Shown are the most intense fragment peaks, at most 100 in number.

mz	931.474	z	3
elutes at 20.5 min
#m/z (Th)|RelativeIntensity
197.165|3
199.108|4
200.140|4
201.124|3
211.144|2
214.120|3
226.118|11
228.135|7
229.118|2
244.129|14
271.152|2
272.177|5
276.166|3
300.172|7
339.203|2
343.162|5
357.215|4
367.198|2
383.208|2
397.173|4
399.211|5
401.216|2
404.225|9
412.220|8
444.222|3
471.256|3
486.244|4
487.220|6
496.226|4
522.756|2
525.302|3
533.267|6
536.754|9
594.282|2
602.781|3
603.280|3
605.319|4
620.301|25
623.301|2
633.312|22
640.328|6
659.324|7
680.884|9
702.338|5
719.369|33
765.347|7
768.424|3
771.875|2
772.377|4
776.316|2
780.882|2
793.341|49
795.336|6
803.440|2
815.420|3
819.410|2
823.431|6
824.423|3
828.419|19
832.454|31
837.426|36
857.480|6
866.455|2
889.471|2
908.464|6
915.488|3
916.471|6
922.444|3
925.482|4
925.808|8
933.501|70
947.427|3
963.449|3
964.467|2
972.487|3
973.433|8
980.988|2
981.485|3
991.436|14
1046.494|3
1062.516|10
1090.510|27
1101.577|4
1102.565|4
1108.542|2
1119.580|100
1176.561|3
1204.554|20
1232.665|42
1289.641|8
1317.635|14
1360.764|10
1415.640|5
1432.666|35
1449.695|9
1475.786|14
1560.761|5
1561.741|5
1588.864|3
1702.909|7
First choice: RNQSFC(+57.02)PTVNLDKLWTLVSEQTR
Probability correct: 99%
Could also be: none
Intensity explained: 89%
Backbone bonds with an ion: 19 of 22
Protein's organism: Homo sapiens
Neutral mass: 2791.400 Da
Peaks accounted for: 199.108 [int PT], 200.140 [int NL-CO], 201.124 [int TV], 214.120 [int VN], 228.135 [int NL], 229.118 [int LD], 244.129 [int DK], 271.152 [b(2)+], 272.177 [int LW-CO], 276.166 [y(2)+], 300.172 [int LW], 343.162 [int NLD], 357.215 [int LDK], 383.208 [int LWT-H2O], 397.173 [b(6)++], 399.211 [b(3)+], 401.216 [int LWT], 404.225 [y(3)+], 412.220 [int PTVN], 471.256 [int NLDK], 486.244 [b(4)+], 487.220 [b(8)-H2O++], 496.226 [b(8)++], 525.302 [int PTVNL], 533.267 [y(4)+], 536.754 [b(9)-H2O++], 602.781 [b(10)++], 603.280 [y(5)-NH3+], 605.319 [a(5)+], 620.301 [y(5)+], 633.312 [b(5)+], 640.328 [int PTVNLD], 659.324 [b(11)++], 680.884 [y(11)++], 702.338 [y(6)-NH3+], 719.369 [y(6)+], 765.347 [a(6)+], 771.875 [b(13)-H2O++], 772.377 [b(13)-NH3++], 776.316 [b(6)-NH3+], 780.882 [b(13)++], 793.341 [b(6)+], 815.420 [y(7)-NH3+], 828.419 [b(14)-H2O++], 832.454 [y(7)+], 837.426 [b(14)++], 915.488 [y(8)-H2O+], 916.471 [y(8)-NH3+], 925.482 [p-H2O+++], 925.808 [p-NH3+++], 933.501 [y(8)+], 963.449 [a(8)+], 973.433 [b(8)-H2O+], 980.988 [b(16)++], 981.485 [b(16)++ isotope], 991.436 [b(8)+], 1062.516 [a(9)+], 1090.510 [b(9)+], 1101.577 [y(9)-H2O+], 1119.580 [y(9)+], 1176.561 [a(10)+], 1204.554 [b(10)+], 1232.665 [y(10)+], 1289.641 [a(11)+], 1317.635 [b(11)+], 1360.764 [y(11)+], 1415.640 [b(12)-NH3+], 1432.666 [b(12)+], 1475.786 [y(12)+], 1560.761 [b(13)+], 1588.864 [y(13)+], 1702.909 [y(14)+]

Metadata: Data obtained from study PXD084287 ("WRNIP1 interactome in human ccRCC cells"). This one is from Homo sapiens. Conditions of this sample: strain: 786-O; material: cell lysate immunoprecipitate; health: clear cell renal cell carcinoma; treatment: MG132; time: 6 h; extract: anti-WRNIP1 immunoprecipitation. Proteins were cut into peptides with trypsin. Which instrument and fragmentation? Q Exactive HF and HCD.